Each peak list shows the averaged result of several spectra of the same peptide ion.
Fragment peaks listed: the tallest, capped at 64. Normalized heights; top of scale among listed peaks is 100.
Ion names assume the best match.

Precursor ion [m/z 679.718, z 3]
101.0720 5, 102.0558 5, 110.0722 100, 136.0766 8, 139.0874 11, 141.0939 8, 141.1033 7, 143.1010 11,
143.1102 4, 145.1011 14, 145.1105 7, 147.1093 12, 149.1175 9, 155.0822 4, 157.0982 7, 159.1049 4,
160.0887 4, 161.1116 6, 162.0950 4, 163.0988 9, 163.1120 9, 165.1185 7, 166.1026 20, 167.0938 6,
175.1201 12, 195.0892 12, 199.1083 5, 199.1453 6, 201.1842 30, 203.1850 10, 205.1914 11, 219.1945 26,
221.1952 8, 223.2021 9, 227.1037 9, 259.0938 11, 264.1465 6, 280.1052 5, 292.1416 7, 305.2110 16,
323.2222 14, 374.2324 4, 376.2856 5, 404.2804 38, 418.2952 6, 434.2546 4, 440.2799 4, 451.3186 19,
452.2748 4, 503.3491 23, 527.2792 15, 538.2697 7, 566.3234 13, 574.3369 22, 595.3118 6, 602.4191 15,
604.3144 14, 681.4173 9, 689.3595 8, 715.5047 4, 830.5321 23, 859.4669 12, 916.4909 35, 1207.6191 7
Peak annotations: y1 +R (175.12), y6 (574.34), y7 +D (689.36), y9 +GI (859.47), y10 +G (916.49), y11++ +H (527.28), y13 +PG (1207.62), y13++ (604.31), b1 +[+304.2054]-V (404.28), b2 +V (503.35), b3 +V (602.42), b4 +L (715.50), b5 +D (830.53), y13-H2O++ (595.31), a1 (376.29), int PG (155.08), int GH-CO (167.09), int GH (195.09), int VV (199.15), int PGH (292.14), immonium H (110.07), tag ion (305.21)
Proposed peptide: [+304.2054]-VVVLDPGHGGIDTGAIGR
Confidence: very strong
Alternatives: none
Modifications: an iTRAQ 8-plex tag on the N-terminus
Intensity explained: 50%
Bond coverage: 11 of 17

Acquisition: Sample source (organism): Escherichia coli. The data were collected using HCD fragmentation.